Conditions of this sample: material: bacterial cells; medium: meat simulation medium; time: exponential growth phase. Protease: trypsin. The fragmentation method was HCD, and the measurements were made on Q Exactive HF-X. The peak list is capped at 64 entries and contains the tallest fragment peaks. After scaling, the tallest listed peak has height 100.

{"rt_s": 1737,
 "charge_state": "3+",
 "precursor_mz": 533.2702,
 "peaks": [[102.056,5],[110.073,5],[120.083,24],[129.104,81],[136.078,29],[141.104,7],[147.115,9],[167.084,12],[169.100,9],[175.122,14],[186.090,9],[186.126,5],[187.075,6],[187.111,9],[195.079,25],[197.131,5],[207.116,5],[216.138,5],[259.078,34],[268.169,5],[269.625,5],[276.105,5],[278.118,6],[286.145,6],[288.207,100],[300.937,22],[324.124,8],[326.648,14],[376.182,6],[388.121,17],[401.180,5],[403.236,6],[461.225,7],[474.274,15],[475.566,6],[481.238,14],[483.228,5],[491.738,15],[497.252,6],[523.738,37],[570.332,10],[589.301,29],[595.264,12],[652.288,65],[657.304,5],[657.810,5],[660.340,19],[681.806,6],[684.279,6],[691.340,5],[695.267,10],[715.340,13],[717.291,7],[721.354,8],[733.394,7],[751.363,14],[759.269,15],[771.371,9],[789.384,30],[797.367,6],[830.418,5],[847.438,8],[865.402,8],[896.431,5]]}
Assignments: 175.122 y1 +R, 401.180 y3 +N[Ammonia-loss]E, 269.625 y4++ +H, 595.264 y5 +G, 652.288 y6 +G, 326.648 y6++, 751.363 y7 +V, 376.182 y7++, 865.402 y8 +N, 657.304 y12++, 721.354 y13++ +K, 481.238 y13+++, 570.332 b6, 733.394 b7 +Y, 847.438 b8 +N, 268.169 b3-NH3, 830.418 b8-NH3, 129.104 a2, 286.145 internal GEV, 102.056 imm. E, 110.073 imm. H, 136.078 imm. Y, 657.810 y12++ 13C
Peptide candidates: {"GVKGEVYNVGGHN[Ammonia-loss]ER": 0.70, "something else": 0.30}
Neutral mass: 1596.789 Da